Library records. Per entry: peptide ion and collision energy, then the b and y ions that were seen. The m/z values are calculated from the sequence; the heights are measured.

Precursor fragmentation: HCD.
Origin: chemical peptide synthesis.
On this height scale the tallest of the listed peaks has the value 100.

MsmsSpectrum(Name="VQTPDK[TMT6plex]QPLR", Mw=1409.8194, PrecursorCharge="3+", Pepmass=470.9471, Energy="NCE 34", mass_to_charge=[175.12, 228.13, 329.18, 385.26, 435.79, 493.30, 513.31, 541.83, 592.35, 656.38, 1026.58], rel=[17, 27, 7, 9, 32, 8, 3, 97, 100, 15, 1], ann=["y(1)", "b(2)", "b(3)", "y(3)", "y(5)^2+", "y(6)^2+", "y(4)", "y(7)^2+", "y(8)^2+", "y(9)^2+", "b(7)"])

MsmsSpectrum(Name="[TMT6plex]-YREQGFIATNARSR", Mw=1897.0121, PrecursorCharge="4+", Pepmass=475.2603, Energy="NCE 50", mass_to_charge=[175.12, 209.63, 245.15, 262.15, 275.17, 302.17, 339.69, 352.69, 388.21, 393.23, 403.72, 432.23, 444.75, 489.29, 505.77, 518.29, 546.80, 562.31, 597.83, 603.33, 610.83, 678.38, 704.38, 705.37, 775.42, 863.46, 1010.53], rel=[100, 1, 13, 73, 25, 11, 21, 12, 43, 53, 26, 90, 20, 5, 63, 3, 5, 15, 5, 5, 2, 19, 6, 4, 8, 11, 12], ann=["y(1)", "y(3)^2+", "y(4)^2+", "y(2)", "b(2)^2+", "y(5)^2+", "b(3)^2+", "y(6)^2+", "y(7)^2+", "b(1)", "b(4)^2+", "b(5)^2+", "y(8)^2+", "y(4)", "b(6)^2+", "y(9)^2+", "y(10)^2+", "b(7)^2+", "b(8)^2+", "y(5)", "y(11)^2+", "b(3)", "y(6)", "b(10)^2+", "y(7)", "b(5)", "b(6)"])

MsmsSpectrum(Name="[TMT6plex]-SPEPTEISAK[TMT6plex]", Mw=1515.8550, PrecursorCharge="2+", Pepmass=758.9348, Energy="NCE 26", mass_to_charge=[317.20, 376.28, 447.31, 487.79, 534.34, 543.30, 600.84, 640.35, 647.43, 741.40, 776.47, 870.44, 877.52, 974.57, 983.52, 1070.56, 1103.61, 1141.59, 1200.67], rel=[100, 20, 11, 22, 29, 66, 37, 3, 23, 5, 6, 20, 3, 72, 13, 6, 4, 9, 96], ann=["b(1)", "y(1)", "y(2)", "y(7)^2+", "y(3)", "b(3)", "y(9)^2+", "b(4)", "y(4)", "b(5)", "y(5)", "b(6)", "y(6)", "y(7)", "b(7)", "b(8)", "y(8)", "b(9)", "y(9)"])

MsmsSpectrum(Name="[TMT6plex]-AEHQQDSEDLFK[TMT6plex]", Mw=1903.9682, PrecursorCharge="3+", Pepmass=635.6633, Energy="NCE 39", mass_to_charge=[262.18, 284.16, 301.21, 348.19, 376.28, 412.22, 430.25, 469.73, 513.25, 523.34, 567.31, 577.77, 635.28, 636.43, 695.37, 751.46, 823.43, 880.50, 938.45, 967.53, 1082.56, 1210.62, 1269.55], rel=[1, 27, 16, 90, 91, 32, 97, 50, 12, 100, 100, 4, 21, 39, 22, 27, 2, 9, 3, 13, 8, 3, 2], ann=["y(2)^2+", "b(3)^2+", "b(1)", "b(4)^2+", "y(1)", "b(5)^2+", "b(2)", "b(6)^2+", "b(7)^2+", "y(2)", "b(3)", "b(8)^2+", "b(9)^2+", "y(3)", "b(4)", "y(4)", "b(5)", "y(5)", "b(6)", "y(6)", "y(7)", "y(8)", "b(9)"])

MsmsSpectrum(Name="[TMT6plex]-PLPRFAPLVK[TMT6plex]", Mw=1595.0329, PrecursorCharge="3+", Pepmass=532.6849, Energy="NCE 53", mass_to_charge=[327.22, 347.23, 376.28, 420.77, 440.31, 475.34, 504.81, 537.36, 561.36, 588.43, 685.48, 693.46, 756.52, 840.53, 911.57], rel=[8, 28, 70, 4, 100, 44, 6, 2, 2, 17, 24, 2, 3, 1, 2], ann=["b(1)", "b(4)^2+", "y(1)", "b(5)^2+", "b(2)", "y(2)", "b(7)^2+", "b(3)", "b(8)^2+", "y(3)", "y(4)", "b(4)", "y(5)", "b(5)", "b(6)"])

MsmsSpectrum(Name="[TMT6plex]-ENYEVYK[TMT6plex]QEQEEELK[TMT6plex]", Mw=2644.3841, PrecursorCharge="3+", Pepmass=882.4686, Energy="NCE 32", mass_to_charge=[359.21, 376.28, 473.26, 489.36, 618.40, 636.32, 692.88, 747.45, 756.91, 765.36, 809.96, 821.43, 864.43, 876.49, 885.46, 891.49], rel=[76, 100, 57, 56, 30, 31, 28, 24, 20, 81, 10, 22, 37, 20, 12, 9], ann=["b(1)", "y(1)", "b(2)", "y(2)", "y(3)", "b(3)", "b(7)^2+", "y(4)", "b(8)^2+", "b(4)", "y(9)^2+", "b(9)^2+", "b(5)", "y(5)", "b(10)^2+", "y(10)^2+"])

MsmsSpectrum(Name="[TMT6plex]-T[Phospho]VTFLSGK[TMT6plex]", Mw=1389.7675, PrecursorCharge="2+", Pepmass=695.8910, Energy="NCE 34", mass_to_charge=[376.28, 411.18, 433.30, 510.25, 520.33, 633.41, 758.37, 780.48, 871.45, 881.53, 980.60, 1015.51], rel=[30, 76, 58, 10, 100, 64, 4, 38, 7, 54, 43, 1], ann=["y(1)", "b(1)", "y(2)", "b(2)", "y(3)", "y(4)", "b(4)", "y(5)", "b(5)", "y(6)", "y(7)", "b(7)"])

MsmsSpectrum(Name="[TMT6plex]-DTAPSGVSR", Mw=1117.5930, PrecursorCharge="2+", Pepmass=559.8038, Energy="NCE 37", mass_to_charge=[175.12, 262.15, 345.20, 418.24, 446.24, 505.27, 517.28, 602.33, 673.36, 701.37, 758.39, 774.41, 857.46, 944.49], rel=[59, 3, 38, 17, 24, 3, 69, 38, 28, 17, 93, 100, 38, 28], ann=["y(1)", "y(2)", "b(1)", "y(4)", "b(2)", "y(5)", "b(3)", "y(6)", "y(7)", "b(5)", "b(6)", "y(8)", "b(7)", "b(8)"])

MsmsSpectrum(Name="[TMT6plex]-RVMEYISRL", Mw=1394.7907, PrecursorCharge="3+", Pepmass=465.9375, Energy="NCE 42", mass_to_charge=[132.10, 193.64, 243.17, 288.20, 308.69, 373.22, 375.24, 386.27, 454.75, 485.34, 488.32, 511.29, 554.80, 616.38, 651.38, 745.42, 780.43, 908.49, 911.47, 1010.53], rel=[8, 44, 5, 6, 11, 96, 100, 9, 67, 3, 46, 21, 18, 3, 40, 23, 20, 19, 8, 5], ann=["y(1)", "b(1)^2+", "b(2)^2+", "y(2)", "b(3)^2+", "b(4)^2+", "y(3)", "b(1)", "b(5)^2+", "b(2)", "y(4)", "b(6)^2+", "b(7)^2+", "b(3)", "y(5)", "b(4)", "y(6)", "b(5)", "y(7)", "y(8)"])

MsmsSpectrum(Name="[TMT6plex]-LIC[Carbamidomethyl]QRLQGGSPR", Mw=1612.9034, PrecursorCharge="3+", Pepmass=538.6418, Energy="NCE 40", mass_to_charge=[175.12, 272.17, 301.16, 343.25, 359.20, 416.23, 435.75, 450.77, 456.34, 473.25, 499.78, 507.31, 579.79, 599.85, 601.31, 616.37, 628.36, 636.34, 671.88, 714.39, 720.40, 744.43], rel=[100, 30, 3, 63, 6, 11, 4, 25, 84, 72, 8, 14, 17, 12, 62, 41, 38, 39, 38, 67, 16, 22], ann=["y(1)", "y(2)", "y(6)^2+", "b(1)", "y(3)", "y(4)", "y(8)^2+", "b(5)^2+", "b(2)", "y(5)", "y(9)^2+", "b(6)^2+", "y(10)^2+", "b(8)^2+", "y(6)", "b(3)", "b(9)^2+", "y(11)^2+", "b(10)^2+", "y(7)", "b(11)^2+", "b(4)"])

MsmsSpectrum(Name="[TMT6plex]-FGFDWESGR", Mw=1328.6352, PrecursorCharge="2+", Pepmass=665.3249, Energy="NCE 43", mass_to_charge=[175.12, 232.14, 319.17, 377.24, 434.26, 448.22, 581.33, 634.29, 696.36, 749.32, 882.43, 896.39, 953.41, 1011.48, 1098.51], rel=[43, 11, 60, 21, 21, 8, 14, 89, 100, 6, 13, 2, 13, 6, 1], ann=["y(1)", "y(2)", "y(3)", "b(1)", "b(2)", "y(4)", "b(3)", "y(5)", "b(4)", "y(6)", "b(5)", "y(7)", "y(8)", "b(6)", "b(7)"])